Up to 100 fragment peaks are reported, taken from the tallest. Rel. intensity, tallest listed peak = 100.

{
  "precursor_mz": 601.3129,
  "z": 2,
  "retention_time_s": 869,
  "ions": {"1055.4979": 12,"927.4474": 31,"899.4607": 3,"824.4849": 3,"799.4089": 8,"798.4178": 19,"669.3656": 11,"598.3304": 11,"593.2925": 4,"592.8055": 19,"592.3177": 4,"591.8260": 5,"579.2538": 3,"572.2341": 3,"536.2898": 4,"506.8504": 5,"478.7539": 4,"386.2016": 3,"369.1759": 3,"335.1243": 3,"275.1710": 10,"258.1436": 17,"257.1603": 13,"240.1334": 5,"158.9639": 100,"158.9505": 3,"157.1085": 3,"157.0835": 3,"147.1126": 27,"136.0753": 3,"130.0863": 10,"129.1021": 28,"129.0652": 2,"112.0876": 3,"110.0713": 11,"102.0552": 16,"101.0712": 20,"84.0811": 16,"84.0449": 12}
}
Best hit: RLQAEAEEQK (prob. 99%)
Modified residues: none
Formula: C49H84N16O19
Calculated monoisotopic mass: 1200.6099 Da
Precursor error: +1.1 ppm
Cleavages seen: 5 of 9
Source protein: LIM domain only protein 7 (LMO7, Q8WWI1)
Location: 1362-1371
Protein's organism: Homo sapiens
Precursor neutral mass: 1200.611 Da
Order not fixed by the main ion series: R1-E5
Assigned peaks: 147.1126 y1, 275.1710 y2, 598.3304 b5, 669.3656 b6, 798.4178 b7, 927.4474 b8, 1055.4979 b9, 129.1021 y1-H2O, 130.0863 y1-NH3, 257.1603 y2-H2O, 258.1436 y2-NH3, 386.2016 y3-H2O, 899.4607 a8, 592.8055 precursor-NH3^2+, 84.0449 imm. E-H2O, 84.0811 imm. K-NH3, 101.0712 imm. Q, 102.0552 imm. E, 112.0876 imm. R-NH3

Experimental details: Species: Homo sapiens. The study identifies PHF3 as a reader of the phosphorylated RNA polymerase II C-terminal domain and a regulator of transcription and mRNA stability. This dataset maps the PHF3 interactome: FLAG-tagged PHF3 was transiently expressed in HEK293T cells and immunoprecipitated with anti-FLAG beads, with empty-vector immunoprecipitations as controls, across several independent experiments. Proteolytic enzyme: trypsin. Fragment spectra were generated by HCD and measured on Q Exactive.